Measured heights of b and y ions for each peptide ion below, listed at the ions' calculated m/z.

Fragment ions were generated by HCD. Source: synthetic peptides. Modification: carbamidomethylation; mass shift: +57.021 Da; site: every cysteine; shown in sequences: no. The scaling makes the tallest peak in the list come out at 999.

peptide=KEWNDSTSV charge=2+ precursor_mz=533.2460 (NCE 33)
118.09 639 y1
205.12 999 y2
258.14 80 b2
306.17 40 y3
337.15 70 b5²⁺
444.22 120 b3
558.27 40 b4
673.29 360 b5
760.33 170 b6
861.37 260 b7
948.41 160 b8

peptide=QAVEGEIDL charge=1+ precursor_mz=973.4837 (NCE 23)
200.10 30 b2
247.13 30 y2
299.17 120 b3
360.21 40 y3
428.21 320 b4
485.24 100 b5
546.28 100 y5
614.28 709 b6
675.32 440 y6
727.36 999 b7
774.39 290 y7
842.39 589 b8

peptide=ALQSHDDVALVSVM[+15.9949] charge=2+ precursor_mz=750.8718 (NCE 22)
166.05 755 y1
265.12 333 y2
352.15 821 y3
451.22 222 y4
469.22 44 b9²⁺
525.76 311 b10²⁺
564.31 89 y5
575.30 155 b11²⁺
618.81 155 b12²⁺
635.34 89 y6
866.40 178 b8
937.44 311 b9
1050.52 488 b10
1149.59 999 b11
1236.62 222 b12
1335.69 67 b13

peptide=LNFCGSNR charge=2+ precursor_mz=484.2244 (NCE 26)
175.12 30 y1
228.13 599 b2
289.16 20 y2
297.13 40 y5²⁺
370.66 230 y6²⁺
375.20 210 b3
376.19 80 y3
427.68 70 y7²⁺
433.22 629 y4
535.23 10 b4
593.25 589 y5
740.31 999 y6
854.36 240 y7

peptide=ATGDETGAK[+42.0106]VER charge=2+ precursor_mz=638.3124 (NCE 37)
173.09 320 b2
175.12 420 y1
304.16 200 y2
345.14 80 b4
401.72 70 y7²⁺
403.23 230 y3
573.34 200 y4
644.37 180 y5
701.39 999 y6
802.44 889 y7
931.48 390 y8
1046.51 140 y9
1103.53 549 y10

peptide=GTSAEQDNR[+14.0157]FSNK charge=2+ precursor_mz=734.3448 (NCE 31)
147.11 220 y1
159.08 290 b2
246.11 80 b3
261.16 280 y2
317.15 80 b4
348.19 210 y3
446.19 110 b5
495.26 80 y4
511.75 250 y8²⁺
576.28 240 y9²⁺
611.79 490 y10²⁺
655.31 999 y11²⁺
665.37 100 y5
705.83 110 y12²⁺
779.42 689 y6
894.44 529 y7
1022.50 859 y8
1120.50 200 b10
1151.54 779 y9
1207.53 280 b11
1222.58 320 y10
1309.61 210 y11
1321.58 200 b12

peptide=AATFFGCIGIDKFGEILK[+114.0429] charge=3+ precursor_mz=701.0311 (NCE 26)
143.08 320 b2
244.13 410 b3
261.16 999 y1
374.24 509 y2
391.20 90 b4
474.78 20 y7²⁺
487.32 120 y3
532.29 30 y8²⁺
538.27 60 b5
588.83 30 y9²⁺
616.37 20 y4
617.35 80 y10²⁺
673.39 60 y5
673.89 50 y11²⁺
753.90 100 y12²⁺
782.41 579 y13²⁺
807.88 30 b15²⁺
820.46 60 y6
855.95 979 y14²⁺
864.43 20 b16²⁺
868.40 10 b8
920.97 20 b17²⁺
929.48 400 y15²⁺
948.55 30 y7
980.01 290 y16²⁺
1015.52 30 y17²⁺
1038.51 10 b10
1063.58 80 y8
1176.66 20 y9
1233.68 100 y10
1346.77 20 y11
1485.72 10 b14

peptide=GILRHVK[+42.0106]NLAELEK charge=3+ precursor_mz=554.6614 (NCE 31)
147.11 380 y1
171.11 110 b2
276.16 160 y2
289.18 160 b5²⁺
338.72 140 b6²⁺
389.24 170 y3
423.77 460 b7²⁺
440.30 160 b4
480.79 999 b8²⁺
518.28 150 y4
537.33 589 b9²⁺
543.31 110 y9²⁺
572.85 549 b10²⁺
577.36 569 b5
589.32 350 y5
611.84 60 y10²⁺
637.37 889 b11²⁺
676.43 350 b6
689.89 180 y11²⁺
693.91 140 b12²⁺
702.40 170 y6
746.44 829 y12²⁺
758.44 100 b13²⁺
816.45 460 y7
846.53 50 b7
960.57 40 b8
986.55 230 y8
1273.74 50 b11

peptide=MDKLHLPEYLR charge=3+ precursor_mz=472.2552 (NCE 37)
175.12 210 y1
247.07 30 b2
288.20 50 y2
313.16 10 b5²⁺
339.18 150 y5²⁺
375.17 20 b3
451.27 300 y3
464.26 30 y7²⁺
488.25 60 b4
580.31 300 y4
625.31 120 b5
677.36 999 y5
790.45 170 y6
927.50 120 y7
1040.59 20 y8